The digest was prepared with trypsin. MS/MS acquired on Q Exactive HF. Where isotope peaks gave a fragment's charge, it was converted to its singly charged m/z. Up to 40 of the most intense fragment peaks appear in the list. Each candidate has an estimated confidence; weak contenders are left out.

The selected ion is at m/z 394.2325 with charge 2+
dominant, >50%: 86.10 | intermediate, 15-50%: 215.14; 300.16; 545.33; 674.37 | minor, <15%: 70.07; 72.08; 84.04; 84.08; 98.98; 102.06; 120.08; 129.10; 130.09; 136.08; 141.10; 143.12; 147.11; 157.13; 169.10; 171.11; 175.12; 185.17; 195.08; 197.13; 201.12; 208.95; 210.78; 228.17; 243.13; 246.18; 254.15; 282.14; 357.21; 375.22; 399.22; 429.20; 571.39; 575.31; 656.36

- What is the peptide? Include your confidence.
  LEGIEVK
Estimated probability: 99%

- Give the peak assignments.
  72.08 Imm-V | 84.04 Imm-E-18 | 84.08 Imm-K-17 | 86.10 Imm-L/I | 102.06 Imm-E | 129.10 y1-18 | 130.09 y1-17 | 143.12 internal-GI-28 | 147.11 y1 | 171.11 internal-GI | 215.14 a2 | 228.17 y2-18 | 243.13 b2 | 246.18 y2 | 282.14 b3-18 | 300.16 b3 | 357.21 y3-18 | 375.22 y3 | 399.22 internal-GIEV | 429.20 internal-EGIE | 545.33 y5 | 656.36 y6-18 | 674.37 y6

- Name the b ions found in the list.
  b2 and b3.

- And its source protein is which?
  Glycosyl transferase family 2 (NVIE_018130, A0A060HSD4), residues 374 to 380.

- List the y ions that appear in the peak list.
  y1, y2, y3, y5 and y6.